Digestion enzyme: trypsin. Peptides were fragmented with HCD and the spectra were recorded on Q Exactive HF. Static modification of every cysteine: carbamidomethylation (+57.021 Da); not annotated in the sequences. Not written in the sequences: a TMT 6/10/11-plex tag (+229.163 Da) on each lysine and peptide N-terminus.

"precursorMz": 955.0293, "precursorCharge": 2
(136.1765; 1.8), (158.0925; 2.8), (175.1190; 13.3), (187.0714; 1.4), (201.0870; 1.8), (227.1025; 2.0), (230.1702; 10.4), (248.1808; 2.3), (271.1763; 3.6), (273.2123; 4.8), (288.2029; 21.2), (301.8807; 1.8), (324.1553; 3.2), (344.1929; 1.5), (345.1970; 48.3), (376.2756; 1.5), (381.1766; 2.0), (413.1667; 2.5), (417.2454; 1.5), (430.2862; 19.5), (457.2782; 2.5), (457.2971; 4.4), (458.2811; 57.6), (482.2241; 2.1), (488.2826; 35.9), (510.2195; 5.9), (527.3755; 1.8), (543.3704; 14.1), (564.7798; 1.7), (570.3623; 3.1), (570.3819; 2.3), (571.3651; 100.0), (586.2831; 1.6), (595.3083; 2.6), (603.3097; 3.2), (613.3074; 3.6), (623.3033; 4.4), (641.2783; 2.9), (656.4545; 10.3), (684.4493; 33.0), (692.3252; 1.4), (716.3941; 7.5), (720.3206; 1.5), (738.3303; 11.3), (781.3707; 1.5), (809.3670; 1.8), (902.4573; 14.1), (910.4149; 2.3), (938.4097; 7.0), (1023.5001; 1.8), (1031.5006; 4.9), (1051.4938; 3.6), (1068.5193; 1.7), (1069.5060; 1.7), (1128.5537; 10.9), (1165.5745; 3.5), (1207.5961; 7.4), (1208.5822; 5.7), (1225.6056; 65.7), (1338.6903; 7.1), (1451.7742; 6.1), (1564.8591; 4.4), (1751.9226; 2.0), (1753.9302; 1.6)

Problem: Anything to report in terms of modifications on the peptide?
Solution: None to report.

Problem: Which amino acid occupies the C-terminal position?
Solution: That is arginine (R).

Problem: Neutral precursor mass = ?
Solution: 1908.044 Da [(m/z − 1.00728) × 2].

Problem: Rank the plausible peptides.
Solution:
#1 DILIPPEGELDAELR, probability 99%

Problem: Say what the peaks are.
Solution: y(1)-NH3+ 158.0925; y(1)+ 175.1190; int. EG 187.0714; int. AE 201.0870; int. PE 227.1025; intact tag 230.1702; y(2)-NH3+ 271.1763; y(2)+ 288.2029; int. PPE 324.1553; b(1)+ 345.1970; int. PPEG 381.1766; int. PEGE 413.1667; y(3)+ 417.2454; a(2)+ 430.2862; b(2)+ 458.2811; y(4)+ 488.2826; int. PPEGE 510.2195; a(3)+ 543.3704; y(10)++ 564.7798; b(3)+ 571.3651; y(5)-NH3+ 586.2831; y(5)+ 603.3097; y(11)++ 613.3074; int. PPEGEL 623.3033; int. PEGELD 641.2783; a(4)+ 656.4545; b(4)+ 684.4493; y(6)+ 716.3941; y(8)+ 902.4573; y(9)+ 1031.5006; y(10)+ 1128.5537; y(11)-H2O+ 1207.5961; y(11)-NH3+ 1208.5822; y(11)+ 1225.6056; y(12)+ 1338.6903; y(13)+ 1451.7742; y(14)+ 1564.8591

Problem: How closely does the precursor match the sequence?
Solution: Error in ppm: +1.8 (calculated m/z 955.0276).

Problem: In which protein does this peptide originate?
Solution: Titin (Ttn, A2ASS6), residues 21475 to 21489.